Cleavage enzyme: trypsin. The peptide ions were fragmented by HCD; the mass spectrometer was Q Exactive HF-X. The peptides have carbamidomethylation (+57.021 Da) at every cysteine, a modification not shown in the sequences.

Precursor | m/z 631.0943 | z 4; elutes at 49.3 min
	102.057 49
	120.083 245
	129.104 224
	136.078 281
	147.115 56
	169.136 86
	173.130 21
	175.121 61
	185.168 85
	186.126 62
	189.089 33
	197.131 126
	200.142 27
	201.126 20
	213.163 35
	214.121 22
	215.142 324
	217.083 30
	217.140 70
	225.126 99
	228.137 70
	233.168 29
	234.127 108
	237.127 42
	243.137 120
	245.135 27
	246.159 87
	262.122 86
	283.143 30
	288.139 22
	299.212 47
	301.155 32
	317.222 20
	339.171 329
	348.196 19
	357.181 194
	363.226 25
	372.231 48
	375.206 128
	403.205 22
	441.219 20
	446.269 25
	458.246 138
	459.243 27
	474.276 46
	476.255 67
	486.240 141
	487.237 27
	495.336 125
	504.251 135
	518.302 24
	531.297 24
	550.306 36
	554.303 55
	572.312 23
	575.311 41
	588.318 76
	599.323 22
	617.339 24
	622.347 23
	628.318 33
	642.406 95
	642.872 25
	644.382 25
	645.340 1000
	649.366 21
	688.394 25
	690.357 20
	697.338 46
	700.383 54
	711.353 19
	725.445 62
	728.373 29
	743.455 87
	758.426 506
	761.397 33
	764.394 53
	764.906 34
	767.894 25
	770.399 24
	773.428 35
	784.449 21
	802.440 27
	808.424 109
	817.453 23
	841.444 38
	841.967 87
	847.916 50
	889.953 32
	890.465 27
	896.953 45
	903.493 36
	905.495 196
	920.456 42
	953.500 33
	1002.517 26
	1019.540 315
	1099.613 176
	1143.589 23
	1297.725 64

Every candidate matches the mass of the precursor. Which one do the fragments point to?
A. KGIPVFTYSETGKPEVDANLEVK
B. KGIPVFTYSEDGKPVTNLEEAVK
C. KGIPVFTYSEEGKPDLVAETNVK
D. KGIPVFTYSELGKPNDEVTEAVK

KGIPVFTYSEDGKPVTNLEEAVK (B). b and y ions matched to peaks: 11 for A, 20 for B, 11 for C and 13 for D.

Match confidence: very strong, 99%
Peak assignments:
- y_1, 147.115
- y_3, 317.222
- y_4, 446.269
- y_5, 575.311
- y_6, 688.394
- y_7, 802.440
- y_8, 903.493
- y_10, 1099.613
- y_10++, 550.306
- y_12++, 642.872
- y_13++, 700.383
- y_14++, 764.906
- y_15++, 808.424
- y_16++, 889.953
- b_2, 186.126
- b_3, 299.212
- b_5, 495.336
- b_6, 642.406
- b_7, 743.455
- b_7++, 372.231
- y_1-H2O, 129.104
- b_7-H2O, 725.445
- b_7-H2O++, 363.226
- int DGK, 301.155
- int VFT, 348.196
- immonium E, 102.057
- immonium F, 120.083
- immonium Y, 136.078
Likely also present: EINFIGNVEAR, 2+, precursor 631.34. Ions: y_1 175.121, b_2 243.137, y_2 246.159, b_3 357.181, y_3 375.206, y_4 474.276, b_4 504.251, y_5 588.318, b_5 617.339, y_6 645.340, y_7 758.426, y_8 905.495, y_9 1019.540